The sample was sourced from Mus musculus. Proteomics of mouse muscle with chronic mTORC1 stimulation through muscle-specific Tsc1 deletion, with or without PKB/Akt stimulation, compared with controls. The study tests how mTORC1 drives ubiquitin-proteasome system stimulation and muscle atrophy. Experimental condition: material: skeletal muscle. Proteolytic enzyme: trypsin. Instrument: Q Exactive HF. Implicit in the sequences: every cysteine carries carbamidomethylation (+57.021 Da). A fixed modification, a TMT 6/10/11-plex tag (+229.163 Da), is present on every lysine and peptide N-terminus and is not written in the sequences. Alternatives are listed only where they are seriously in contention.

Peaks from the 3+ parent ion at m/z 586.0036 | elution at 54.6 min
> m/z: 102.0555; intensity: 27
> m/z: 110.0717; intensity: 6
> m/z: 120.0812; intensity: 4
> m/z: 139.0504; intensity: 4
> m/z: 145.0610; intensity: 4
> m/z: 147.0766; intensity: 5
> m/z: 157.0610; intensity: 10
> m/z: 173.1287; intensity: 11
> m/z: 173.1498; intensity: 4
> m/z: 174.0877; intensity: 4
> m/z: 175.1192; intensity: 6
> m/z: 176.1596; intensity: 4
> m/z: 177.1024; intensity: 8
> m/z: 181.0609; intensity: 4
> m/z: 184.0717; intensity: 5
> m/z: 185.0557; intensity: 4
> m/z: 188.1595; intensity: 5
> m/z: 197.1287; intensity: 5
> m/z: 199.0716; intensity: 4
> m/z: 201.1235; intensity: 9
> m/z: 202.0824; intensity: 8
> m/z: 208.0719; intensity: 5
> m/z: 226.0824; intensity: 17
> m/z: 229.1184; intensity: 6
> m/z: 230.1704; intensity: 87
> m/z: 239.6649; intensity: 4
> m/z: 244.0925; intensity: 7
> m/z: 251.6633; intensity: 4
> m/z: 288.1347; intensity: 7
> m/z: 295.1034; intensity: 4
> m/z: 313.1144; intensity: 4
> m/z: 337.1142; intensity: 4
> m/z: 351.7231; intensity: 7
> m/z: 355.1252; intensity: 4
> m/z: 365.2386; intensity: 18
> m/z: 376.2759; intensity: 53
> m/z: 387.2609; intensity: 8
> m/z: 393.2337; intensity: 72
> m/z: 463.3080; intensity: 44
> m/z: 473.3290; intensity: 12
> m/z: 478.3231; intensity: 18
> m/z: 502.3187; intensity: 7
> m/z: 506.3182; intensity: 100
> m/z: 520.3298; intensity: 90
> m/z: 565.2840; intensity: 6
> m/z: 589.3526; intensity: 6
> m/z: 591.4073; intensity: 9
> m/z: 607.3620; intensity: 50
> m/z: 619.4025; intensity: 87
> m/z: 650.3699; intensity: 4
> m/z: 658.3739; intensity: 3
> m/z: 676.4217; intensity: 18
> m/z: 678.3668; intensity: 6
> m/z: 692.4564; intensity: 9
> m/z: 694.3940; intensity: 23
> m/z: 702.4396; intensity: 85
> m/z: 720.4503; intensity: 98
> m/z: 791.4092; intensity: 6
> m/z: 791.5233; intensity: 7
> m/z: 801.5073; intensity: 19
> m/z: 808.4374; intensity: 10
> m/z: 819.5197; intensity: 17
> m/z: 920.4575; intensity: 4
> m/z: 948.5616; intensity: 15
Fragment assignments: 376.28 [y1] | 463.31 [y2] | 520.33 [y3] | 607.36 [y4] | 694.39 [y5] | 808.44 [y6] | 393.23 [b1] | 506.32 [b2] | 619.40 [b3] | 720.45 [b4] | 819.52 [b5] | 948.56 [b6] | 502.32 [y3-18] | 251.66 [y3-18^2] | 589.35 [y4-18] | 791.41 [y6-17] | 920.46 [y7-17] | 702.44 [b4-18] | 801.51 [b5-18] | 365.24 [a1] | 478.32 [a2] | 591.41 [a3] | 692.46 [a4] | 791.52 [a5] | 145.06 [SG internal] | 173.13 [TV-28 internal] | 174.09 [NS-28 internal] | 184.07 [NS-18 internal] | 201.12 [TV internal] | 202.08 [NS internal] | 226.08 [EN-18 internal] | 229.12 [VE internal] | 244.09 [EN internal] | 102.06 [imm. E] | 230.17 [cleaved tag]
Possible sequences:
#1 YILTVENSSGSK: secure, 99%
PTMs: only the fixed ones | Chemical formula: C72[13C]8H132N16[15N]2O25 | Calculated monoisotopic mass: 1754.9820 Da | Precursor mass error: +4.0 ppm | Matched intensity: 86% | Protein match: Titin (Ttn, A2ASS6) | Taxon: Mus musculus | Stretches of unproven order: none